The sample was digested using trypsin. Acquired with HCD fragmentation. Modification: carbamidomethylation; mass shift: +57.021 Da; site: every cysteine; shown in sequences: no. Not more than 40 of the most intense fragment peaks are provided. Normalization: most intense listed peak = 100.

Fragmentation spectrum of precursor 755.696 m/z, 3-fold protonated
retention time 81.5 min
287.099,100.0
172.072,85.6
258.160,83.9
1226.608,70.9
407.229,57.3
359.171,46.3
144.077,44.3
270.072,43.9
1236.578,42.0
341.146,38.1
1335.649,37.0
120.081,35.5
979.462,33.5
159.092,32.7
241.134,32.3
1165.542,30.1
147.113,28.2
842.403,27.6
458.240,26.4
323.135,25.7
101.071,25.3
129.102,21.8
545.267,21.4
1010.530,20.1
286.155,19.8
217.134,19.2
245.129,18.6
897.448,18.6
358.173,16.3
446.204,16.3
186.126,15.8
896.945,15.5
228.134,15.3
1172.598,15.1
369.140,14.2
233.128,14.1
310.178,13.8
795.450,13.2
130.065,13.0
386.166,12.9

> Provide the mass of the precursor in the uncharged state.
2264.066 Da [(m/z − 1.00728) × 3].

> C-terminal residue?
K, that is, lysine.

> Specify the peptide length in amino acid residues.
19 residues long.

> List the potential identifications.
  (carb)-QDVSPFNVVAWHGNYTPYK 99%

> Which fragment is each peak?
y1+ = 147.113, y2+ = 310.178, y3+ = 407.229, y7+ = 842.403, y8+ = 979.462, y9+ = 1165.542, y10+ = 1236.578, y11+ = 1335.649, y15++ = 896.945, b1+ = 172.072, b2+ = 287.099, b3+ = 386.166, y1-H2O+ = 129.102, b2-NH3+ = 270.072, b3-NH3+ = 369.140, a1+ = 144.077, a3+ = 358.173, int(PF-CO) = 217.134, int(PF) = 245.129, int(PFN) = 359.171, int(SPFN) = 446.204, int(PFNV) = 458.240, immonium Q = 101.071, immonium F = 120.081, immonium W = 159.092, y15++ isotope = 897.448